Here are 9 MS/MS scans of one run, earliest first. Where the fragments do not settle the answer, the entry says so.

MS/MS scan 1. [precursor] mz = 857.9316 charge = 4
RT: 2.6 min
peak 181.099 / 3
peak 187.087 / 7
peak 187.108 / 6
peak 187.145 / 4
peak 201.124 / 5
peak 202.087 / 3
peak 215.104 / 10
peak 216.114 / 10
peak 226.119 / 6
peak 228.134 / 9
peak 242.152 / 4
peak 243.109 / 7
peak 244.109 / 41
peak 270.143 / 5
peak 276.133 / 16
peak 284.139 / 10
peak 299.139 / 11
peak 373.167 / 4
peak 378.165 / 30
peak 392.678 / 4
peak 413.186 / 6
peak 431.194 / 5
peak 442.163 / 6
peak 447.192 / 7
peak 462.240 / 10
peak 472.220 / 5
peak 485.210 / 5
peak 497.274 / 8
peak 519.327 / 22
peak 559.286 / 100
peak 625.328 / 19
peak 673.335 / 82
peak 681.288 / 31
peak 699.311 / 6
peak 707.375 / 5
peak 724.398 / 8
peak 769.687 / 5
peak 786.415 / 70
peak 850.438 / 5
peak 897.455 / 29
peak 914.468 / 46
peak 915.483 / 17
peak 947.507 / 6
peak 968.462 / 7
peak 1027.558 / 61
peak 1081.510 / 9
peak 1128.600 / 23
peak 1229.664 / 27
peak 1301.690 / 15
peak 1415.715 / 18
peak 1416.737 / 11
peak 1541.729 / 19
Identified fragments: [(462.240, "y3"), (559.286, "y4"), (673.335, "y5"), (786.415, "y6"), (914.468, "y7"), (1027.558, "y8"), (1128.600, "y9"), (1229.664, "y10"), (1415.715, "y12"), (215.104, "b2"), (378.165, "b3"), (699.311, "b6"), (1081.510, "b10"), (897.455, "y7-17"), (681.288, "b6-18"), (187.108, "a2"), (201.124, "internal SL"), (228.134, "internal LN"), (242.152, "internal LQ"), (243.109, "internal NQ"), (270.143, "internal PTA"), (284.139, "internal PW"), (413.186, "internal PWE"), (442.163, "internal DYY"), (497.274, "internal PTALN"), (625.328, "internal PTALNQ")]
Candidate peptides:
  VDYYGTPTALNQVGSVM[+15.9949]SLDATTLQINPWEK isolated at M+1 (prob. 0.85)
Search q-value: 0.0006
Taxon: Helicobacter pylori

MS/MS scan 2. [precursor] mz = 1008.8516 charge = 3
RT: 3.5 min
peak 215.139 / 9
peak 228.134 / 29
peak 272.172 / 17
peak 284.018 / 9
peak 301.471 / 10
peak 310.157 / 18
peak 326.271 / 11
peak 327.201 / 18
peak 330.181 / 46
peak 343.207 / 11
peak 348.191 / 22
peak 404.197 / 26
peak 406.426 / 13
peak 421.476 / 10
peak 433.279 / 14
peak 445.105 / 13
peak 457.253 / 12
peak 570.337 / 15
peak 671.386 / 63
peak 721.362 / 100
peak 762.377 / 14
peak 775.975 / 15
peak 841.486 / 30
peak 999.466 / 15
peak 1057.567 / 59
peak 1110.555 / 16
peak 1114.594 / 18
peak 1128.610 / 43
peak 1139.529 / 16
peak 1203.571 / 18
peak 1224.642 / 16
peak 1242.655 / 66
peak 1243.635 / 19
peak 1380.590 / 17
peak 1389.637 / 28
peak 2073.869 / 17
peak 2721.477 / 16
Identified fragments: [(272.172, "y2"), (343.207, "y3"), (457.253, "y4"), (570.337, "y5"), (671.386, "y6"), (841.486, "y8"), (1057.567, "y10"), (1128.610, "y11"), (1242.655, "y12"), (348.191, "b3"), (1139.529, "b10"), (1224.642, "y12-18"), (330.181, "b3-18"), (215.139, "internal TL"), (228.134, "internal NI")]
Candidate peptides:
  LSFISQDFSNISLDTLNATN[+0.9840]GLTLNAPR isolated at M+1 (prob. 0.90)

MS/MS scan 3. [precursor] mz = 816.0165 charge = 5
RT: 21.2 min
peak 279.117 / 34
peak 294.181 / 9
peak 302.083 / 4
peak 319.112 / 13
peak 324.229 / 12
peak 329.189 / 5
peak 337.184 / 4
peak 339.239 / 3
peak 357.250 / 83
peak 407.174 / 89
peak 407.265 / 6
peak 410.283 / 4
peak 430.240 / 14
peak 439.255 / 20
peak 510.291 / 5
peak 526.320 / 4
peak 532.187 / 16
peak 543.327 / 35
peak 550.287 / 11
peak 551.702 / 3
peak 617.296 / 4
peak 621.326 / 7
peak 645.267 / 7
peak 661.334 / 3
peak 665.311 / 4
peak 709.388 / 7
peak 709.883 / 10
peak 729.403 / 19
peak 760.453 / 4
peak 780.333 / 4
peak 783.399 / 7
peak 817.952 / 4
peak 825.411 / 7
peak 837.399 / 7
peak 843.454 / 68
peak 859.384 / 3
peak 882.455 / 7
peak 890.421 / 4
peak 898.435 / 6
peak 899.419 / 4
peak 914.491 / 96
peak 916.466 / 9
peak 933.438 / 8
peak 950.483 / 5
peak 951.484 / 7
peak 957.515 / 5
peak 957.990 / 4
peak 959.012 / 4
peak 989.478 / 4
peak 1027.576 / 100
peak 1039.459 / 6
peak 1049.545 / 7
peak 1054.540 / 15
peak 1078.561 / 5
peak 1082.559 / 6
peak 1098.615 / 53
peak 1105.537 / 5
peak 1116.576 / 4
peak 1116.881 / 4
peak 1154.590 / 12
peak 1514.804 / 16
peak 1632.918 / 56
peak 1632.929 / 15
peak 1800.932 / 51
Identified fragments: [(357.250, "y3"), (543.327, "y4"), (729.403, "y5"), (843.454, "y6"), (914.491, "y7"), (1027.576, "y8"), (1098.615, "y9"), (933.438, "b8"), (1078.561, "b29^3+"), (1116.576, "b30^3+"), (339.239, "y3-18"), (324.229, "internal PLL"), (439.255, "internal PLLD"), (510.291, "internal PLLDA")]
Candidate peptides:
  M[+15.9949]FQ[+0.9840]PLLDAFIDSTHLDETTHKPPLNVALANWWPLK (prob. 0.25)
  MFQ[+0.9840]P[+15.9949]LLDAFIDSTHLDETTHKPPLNVALANWWPLK (prob. 0.10)
  MFQ[+0.9840]PLLDAFIDSTHLDETTH[+15.9949]KPPLNVALANWWPLK (prob. 0.05)
  MFQ[+0.9840]PLLDAFIDSTH[+15.9949]LDETTHKPPLNVALANWWPLK (prob. 0.05)

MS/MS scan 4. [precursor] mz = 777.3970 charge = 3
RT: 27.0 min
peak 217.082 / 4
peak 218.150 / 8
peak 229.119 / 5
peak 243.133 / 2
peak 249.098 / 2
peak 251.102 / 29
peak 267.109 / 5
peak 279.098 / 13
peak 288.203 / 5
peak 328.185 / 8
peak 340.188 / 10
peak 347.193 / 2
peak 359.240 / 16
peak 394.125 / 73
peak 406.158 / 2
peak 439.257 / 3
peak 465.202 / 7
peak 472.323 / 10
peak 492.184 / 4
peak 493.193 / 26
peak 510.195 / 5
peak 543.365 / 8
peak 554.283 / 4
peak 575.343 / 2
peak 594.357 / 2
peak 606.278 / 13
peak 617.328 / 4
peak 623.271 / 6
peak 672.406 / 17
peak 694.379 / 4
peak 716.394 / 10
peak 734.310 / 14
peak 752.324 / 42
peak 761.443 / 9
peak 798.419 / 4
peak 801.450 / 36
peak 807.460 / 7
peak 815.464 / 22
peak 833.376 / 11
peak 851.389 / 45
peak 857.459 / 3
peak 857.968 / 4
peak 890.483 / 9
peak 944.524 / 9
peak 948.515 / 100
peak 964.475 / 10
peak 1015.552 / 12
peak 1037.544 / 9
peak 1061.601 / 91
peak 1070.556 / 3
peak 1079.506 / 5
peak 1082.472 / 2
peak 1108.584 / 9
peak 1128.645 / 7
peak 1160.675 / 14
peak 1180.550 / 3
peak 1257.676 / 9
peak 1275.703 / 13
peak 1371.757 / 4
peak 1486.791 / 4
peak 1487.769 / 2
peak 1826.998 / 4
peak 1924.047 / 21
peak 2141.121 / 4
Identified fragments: [(575.343, "y5"), (761.443, "y7"), (798.419, "y14^2+")]
Candidate peptides:
  VLADMAMNDMQAFKSVLESVK isolated at M+3 (prob. 0.50)

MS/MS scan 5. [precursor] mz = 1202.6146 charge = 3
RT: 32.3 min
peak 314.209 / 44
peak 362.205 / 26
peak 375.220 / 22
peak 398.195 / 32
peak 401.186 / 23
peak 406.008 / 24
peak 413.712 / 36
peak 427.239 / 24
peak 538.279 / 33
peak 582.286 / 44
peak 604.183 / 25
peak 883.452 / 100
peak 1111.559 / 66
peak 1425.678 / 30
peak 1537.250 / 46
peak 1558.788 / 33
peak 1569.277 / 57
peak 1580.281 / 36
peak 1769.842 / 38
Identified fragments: [(362.205, "y4"), (582.286, "y6"), (883.452, "y9"), (1111.559, "y11"), (1425.678, "y14"), (1769.842, "y17")]
Candidate peptides:
  IVSM[+15.9949]SPPSSGGTHLIQILNVMENADLSTLGYGASK isolated at M+2 (prob. 0.50)
  IVSMSPPSSGGTHLIQILNVM[+15.9949]ENADLSTLGYGASK isolated at M+2 (prob. 0.05)

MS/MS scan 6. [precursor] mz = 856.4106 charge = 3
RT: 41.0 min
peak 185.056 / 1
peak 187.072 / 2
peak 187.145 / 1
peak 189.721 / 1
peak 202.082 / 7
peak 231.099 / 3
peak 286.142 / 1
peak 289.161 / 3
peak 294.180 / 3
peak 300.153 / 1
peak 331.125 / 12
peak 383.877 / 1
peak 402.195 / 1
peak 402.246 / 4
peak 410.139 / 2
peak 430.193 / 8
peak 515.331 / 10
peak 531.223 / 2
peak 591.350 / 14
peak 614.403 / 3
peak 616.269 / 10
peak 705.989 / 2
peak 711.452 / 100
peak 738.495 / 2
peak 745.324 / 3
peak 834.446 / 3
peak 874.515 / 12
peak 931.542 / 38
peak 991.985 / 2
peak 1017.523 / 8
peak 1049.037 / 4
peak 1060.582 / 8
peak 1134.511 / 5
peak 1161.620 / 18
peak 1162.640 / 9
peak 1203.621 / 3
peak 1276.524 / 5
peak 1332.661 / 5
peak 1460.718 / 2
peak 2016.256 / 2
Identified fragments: [(294.180, "y2"), (591.350, "y5"), (1017.523, "y9"), (1203.621, "y11"), (1332.661, "y12"), (1460.718, "y13"), (187.072, "b2"), (300.153, "b3")]
Candidate peptides:
  DALN[+0.9840]GIMDYLQESVGTHMPSIFK (prob. 0.90)

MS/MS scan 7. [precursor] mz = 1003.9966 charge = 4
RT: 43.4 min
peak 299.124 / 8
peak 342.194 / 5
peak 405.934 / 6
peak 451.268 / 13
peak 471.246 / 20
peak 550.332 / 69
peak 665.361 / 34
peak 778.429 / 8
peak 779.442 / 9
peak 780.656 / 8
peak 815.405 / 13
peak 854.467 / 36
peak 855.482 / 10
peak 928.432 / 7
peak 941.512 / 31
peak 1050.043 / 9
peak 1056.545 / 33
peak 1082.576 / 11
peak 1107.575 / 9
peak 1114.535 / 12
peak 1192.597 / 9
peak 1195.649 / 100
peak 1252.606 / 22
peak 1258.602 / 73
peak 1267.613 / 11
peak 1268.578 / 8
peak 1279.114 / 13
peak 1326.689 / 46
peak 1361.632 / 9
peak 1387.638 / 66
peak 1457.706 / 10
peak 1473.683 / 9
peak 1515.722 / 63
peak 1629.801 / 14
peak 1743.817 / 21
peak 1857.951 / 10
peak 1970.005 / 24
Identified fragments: nothing assigned
Candidate peptides: unidentified

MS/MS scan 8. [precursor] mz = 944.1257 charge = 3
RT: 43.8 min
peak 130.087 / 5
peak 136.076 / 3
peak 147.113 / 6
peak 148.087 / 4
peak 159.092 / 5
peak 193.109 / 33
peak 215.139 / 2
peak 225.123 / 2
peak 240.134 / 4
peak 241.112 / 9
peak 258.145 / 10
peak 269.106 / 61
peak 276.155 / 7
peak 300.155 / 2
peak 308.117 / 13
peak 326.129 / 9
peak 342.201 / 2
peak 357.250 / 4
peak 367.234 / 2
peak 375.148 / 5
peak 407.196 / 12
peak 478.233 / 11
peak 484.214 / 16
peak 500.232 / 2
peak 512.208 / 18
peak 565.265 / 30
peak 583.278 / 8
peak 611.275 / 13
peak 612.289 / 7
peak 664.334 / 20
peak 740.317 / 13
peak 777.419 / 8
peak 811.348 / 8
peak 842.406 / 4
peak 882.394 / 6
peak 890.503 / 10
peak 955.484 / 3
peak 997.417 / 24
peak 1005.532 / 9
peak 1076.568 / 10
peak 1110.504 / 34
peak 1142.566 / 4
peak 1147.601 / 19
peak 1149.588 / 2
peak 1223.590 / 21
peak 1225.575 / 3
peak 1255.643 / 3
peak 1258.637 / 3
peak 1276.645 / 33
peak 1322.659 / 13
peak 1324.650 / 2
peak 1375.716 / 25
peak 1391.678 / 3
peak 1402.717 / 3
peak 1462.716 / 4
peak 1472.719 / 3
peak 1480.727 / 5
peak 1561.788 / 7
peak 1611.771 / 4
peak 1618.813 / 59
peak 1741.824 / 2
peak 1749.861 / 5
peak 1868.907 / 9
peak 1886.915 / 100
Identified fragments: nothing assigned
Candidate peptides: not identified

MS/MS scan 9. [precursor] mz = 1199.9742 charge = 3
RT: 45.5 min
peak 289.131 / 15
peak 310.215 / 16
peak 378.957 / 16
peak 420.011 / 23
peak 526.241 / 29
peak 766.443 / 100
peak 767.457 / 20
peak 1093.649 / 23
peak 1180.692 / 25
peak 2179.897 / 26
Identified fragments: [(766.443, "y6"), (1093.649, "y9"), (1180.692, "y10"), (310.215, "internal LPV")]
Candidate peptides:
  FMPELEWQYGYLFALIVMAISTILPVLYFK isolated at M+2 (prob. 0.30)
  FMPELEWQYGYLFALIVMAISTILPVIYFK isolated at M+2 (prob. 0.30)

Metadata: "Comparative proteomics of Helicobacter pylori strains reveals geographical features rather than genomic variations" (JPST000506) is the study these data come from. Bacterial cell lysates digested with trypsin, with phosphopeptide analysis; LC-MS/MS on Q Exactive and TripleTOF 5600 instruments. Conditions of this sample: organism: Helicobacter pylori. Cleavage enzyme: trypsin.